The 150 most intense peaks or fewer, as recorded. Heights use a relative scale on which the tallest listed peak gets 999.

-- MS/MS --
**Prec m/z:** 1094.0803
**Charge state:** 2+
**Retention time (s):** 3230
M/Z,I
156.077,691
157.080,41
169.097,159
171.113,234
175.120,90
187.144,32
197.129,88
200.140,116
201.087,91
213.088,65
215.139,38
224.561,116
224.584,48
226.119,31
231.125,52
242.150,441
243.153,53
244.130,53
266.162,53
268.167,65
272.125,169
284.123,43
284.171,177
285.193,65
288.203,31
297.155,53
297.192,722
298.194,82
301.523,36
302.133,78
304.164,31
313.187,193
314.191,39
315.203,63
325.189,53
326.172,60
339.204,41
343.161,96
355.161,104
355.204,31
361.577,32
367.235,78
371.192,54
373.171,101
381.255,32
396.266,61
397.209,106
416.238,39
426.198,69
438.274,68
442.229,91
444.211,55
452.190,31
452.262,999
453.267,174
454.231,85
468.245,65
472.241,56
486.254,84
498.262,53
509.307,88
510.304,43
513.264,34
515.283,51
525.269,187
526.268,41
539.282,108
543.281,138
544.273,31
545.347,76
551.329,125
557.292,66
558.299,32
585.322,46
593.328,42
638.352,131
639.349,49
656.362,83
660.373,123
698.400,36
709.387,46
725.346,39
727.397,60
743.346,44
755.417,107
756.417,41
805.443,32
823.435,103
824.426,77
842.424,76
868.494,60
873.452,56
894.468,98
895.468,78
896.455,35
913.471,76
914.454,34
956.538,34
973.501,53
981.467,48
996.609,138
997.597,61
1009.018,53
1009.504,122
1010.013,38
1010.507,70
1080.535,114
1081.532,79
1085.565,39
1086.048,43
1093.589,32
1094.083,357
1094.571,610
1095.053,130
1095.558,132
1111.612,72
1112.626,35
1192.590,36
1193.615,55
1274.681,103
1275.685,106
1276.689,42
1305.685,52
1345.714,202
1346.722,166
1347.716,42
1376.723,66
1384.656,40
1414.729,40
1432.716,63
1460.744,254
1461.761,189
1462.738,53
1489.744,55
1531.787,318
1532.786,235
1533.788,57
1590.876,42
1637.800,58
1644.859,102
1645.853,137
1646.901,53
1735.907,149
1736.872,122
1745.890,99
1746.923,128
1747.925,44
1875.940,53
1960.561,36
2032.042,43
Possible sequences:
- AVAAETLADAYDKLGFVPAKH: 99%
PTMs: none
Error: +4.1 ppm
Matched intensity: 62%
Residues whose order the peaks leave open: A1-V2
Annotation:
156.077 y1+
284.171 y2+
355.204 y3+
452.262 y4+
551.329 y5+
698.400 y6+
755.417 y7+
868.494 y8+
996.609 y9+
1111.612 y10+
1274.681 y11+
1345.714 y12+
1460.744 y13+
1531.787 y14+
1644.859 y15+
1745.890 y16+
873.452 y16++
973.501 y18++
1009.018 y19++
171.113 b2+
242.150 b3+
313.187 b4+
442.229 b5+
543.281 b6+
656.362 b7+
727.397 b8+
842.424 b9+
913.471 b10+
1432.716 b14+
1489.744 b15+
1735.907 b17+
2032.042 b20+
266.162 y2-H2O+
525.269 b6-H2O+
638.352 b7-H2O+
709.387 b8-H2O+
824.426 b9-H2O+
1414.729 b14-H2O+
285.193 a4+
515.283 a6+
1461.761 a15+
1085.565 precursor-NH3++
169.097 internal PA
187.144 internal TL-CO
197.129 internal VP
200.140 internal AK
201.087 internal AE
215.139 internal TL
244.130 internal DK
268.167 internal VPA
272.125 internal AAE
284.123 internal AET-H2O
297.192 internal PAK
302.133 internal AET
304.164 internal GFV
371.192 internal VAAE
373.171 internal AAET
157.080 y1+ 13C
243.153 b3+ 13C
298.194 internal PAK 13C
314.191 b4+ 13C
453.267 y4+ 13C
526.268 b6-H2O+ 13C
756.417 y7+ 13C
1275.685 y11+ 13C
1276.689 y11+ 13C2
1346.722 y12+ 13C
1347.716 y12+ 13C2
1532.786 y14+ 13C
1533.788 y14+ 13C2
1645.853 y15+ 13C

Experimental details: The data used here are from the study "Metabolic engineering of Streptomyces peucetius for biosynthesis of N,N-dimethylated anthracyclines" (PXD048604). In terms of species, the sample is from Streptomyces peucetius subsp. caesius. Proteins were cut into peptides with trypsin. Data were collected with HCD fragmentation on Q Exactive HF.